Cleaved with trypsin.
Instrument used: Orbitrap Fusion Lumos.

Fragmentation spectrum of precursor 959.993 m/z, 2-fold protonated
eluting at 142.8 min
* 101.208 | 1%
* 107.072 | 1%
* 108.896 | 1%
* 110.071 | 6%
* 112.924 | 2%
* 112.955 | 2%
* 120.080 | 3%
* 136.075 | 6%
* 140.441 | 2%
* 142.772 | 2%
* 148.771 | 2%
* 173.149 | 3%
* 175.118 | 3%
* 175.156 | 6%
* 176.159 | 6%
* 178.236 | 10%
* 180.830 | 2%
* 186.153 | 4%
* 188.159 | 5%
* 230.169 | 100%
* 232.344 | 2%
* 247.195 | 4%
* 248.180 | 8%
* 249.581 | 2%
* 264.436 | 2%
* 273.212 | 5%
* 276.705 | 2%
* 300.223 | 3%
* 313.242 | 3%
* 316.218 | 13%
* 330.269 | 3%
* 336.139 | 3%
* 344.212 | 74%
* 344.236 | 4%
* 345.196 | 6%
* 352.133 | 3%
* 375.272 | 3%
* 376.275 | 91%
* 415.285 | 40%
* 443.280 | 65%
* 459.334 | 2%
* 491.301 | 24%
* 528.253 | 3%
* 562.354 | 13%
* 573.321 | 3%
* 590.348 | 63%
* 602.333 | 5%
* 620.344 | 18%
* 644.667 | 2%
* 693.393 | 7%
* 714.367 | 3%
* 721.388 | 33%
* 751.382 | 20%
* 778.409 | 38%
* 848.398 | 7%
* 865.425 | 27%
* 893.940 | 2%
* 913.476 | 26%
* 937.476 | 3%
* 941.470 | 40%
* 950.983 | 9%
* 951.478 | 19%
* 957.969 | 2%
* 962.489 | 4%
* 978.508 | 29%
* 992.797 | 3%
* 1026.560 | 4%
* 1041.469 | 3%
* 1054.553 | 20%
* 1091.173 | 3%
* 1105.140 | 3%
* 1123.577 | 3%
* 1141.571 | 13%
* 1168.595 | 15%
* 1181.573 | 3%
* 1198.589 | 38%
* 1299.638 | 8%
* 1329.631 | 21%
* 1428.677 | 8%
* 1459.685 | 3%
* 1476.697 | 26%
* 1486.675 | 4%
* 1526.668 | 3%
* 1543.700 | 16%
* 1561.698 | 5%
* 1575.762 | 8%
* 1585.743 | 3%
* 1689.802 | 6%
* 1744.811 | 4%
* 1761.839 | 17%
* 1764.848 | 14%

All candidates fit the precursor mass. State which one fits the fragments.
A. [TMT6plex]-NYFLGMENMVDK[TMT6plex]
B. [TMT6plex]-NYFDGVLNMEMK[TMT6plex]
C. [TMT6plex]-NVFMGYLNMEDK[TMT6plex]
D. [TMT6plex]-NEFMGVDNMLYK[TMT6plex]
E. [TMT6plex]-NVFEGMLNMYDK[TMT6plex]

Best fit: C
Matched b and y ions stand at 8 for A, 4 for B, 22 for C, 4 for D and 10 for E.

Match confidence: firm, 99%
Annotation:
m/z 376.275: y1
m/z 491.301: y2
m/z 620.344: y3
m/z 751.382: y4
m/z 865.425: y5
m/z 978.508: y6
m/z 1141.571: y7
m/z 1198.589: y8
m/z 1329.631: y9
m/z 1476.697: y10
m/z 1575.762: y11
m/z 344.212: b1
m/z 443.280: b2
m/z 590.348: b3
m/z 721.388: b4
m/z 778.409: b5
m/z 941.470: b6
m/z 1054.553: b7
m/z 1168.595: b8
m/z 1299.638: b9
m/z 1428.677: b10
m/z 1543.700: b11
m/z 602.333: y3-H2O
m/z 848.398: y5-NH3
m/z 1181.573: y8-NH3
m/z 1459.685: y10-NH3
m/z 573.321: b3-NH3
m/z 1526.668: b11-NH3
m/z 316.218: a1
m/z 415.285: a2
m/z 562.354: a3
m/z 693.393: a4
m/z 913.476: a6
m/z 1026.560: a7
m/z 950.983: precursor-H2O^2+
m/z 951.478: precursor-NH3^2+
m/z 336.139: internal FMG
m/z 352.133: internal MGY
m/z 120.080: imm. F
m/z 136.075: imm. Y
m/z 230.169: tag ion